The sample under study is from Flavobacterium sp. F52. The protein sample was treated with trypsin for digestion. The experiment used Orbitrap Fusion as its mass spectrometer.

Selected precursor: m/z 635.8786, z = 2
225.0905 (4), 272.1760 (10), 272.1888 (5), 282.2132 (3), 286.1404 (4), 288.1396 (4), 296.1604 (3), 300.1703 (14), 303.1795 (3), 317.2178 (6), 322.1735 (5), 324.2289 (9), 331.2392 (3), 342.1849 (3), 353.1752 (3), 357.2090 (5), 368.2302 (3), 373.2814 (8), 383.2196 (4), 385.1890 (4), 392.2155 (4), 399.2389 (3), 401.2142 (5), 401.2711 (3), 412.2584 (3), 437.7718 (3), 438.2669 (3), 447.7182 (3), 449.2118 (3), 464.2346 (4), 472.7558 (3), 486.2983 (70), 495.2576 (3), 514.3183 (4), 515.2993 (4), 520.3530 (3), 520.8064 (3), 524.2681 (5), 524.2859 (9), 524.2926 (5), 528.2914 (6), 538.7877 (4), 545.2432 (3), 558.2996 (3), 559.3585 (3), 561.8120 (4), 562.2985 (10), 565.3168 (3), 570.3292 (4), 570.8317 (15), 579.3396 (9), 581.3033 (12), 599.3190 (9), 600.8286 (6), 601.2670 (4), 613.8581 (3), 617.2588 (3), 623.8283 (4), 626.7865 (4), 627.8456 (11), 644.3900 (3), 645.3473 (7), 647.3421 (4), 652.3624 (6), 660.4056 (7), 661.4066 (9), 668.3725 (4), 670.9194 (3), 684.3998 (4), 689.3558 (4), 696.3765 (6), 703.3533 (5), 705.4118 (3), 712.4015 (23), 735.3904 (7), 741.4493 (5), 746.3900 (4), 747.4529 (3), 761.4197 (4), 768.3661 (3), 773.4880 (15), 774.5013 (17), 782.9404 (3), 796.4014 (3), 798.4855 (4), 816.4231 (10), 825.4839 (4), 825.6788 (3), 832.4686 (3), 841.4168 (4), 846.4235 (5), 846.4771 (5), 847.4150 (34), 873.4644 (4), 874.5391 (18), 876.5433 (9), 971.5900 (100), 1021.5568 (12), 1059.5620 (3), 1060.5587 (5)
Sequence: IWPTLTWILK [almost certain]
Molecular formula: C65H99N13O13 | Calculated monoisotopic mass: 1269.7485 Da | Bonds covered: 7 of 9 | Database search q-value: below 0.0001 | Order not fixed by the main ion series: I8-K10
Fragment matches:
373.2814: y(3)
559.3585: y(4)
660.4056: y(5)
773.4880: y(6)
874.5391: y(7)
437.7718: y(7) 2+
971.5900: y(8)
486.2983: y(8) 2+
579.3396: y(9) 2+
300.1703: b(2)
712.4015: b(6)
570.3292: y(9)-H2O 2+
272.1760: a(2)
385.1890: int WPT
401.2142: int LTW
599.3190: int PTLTW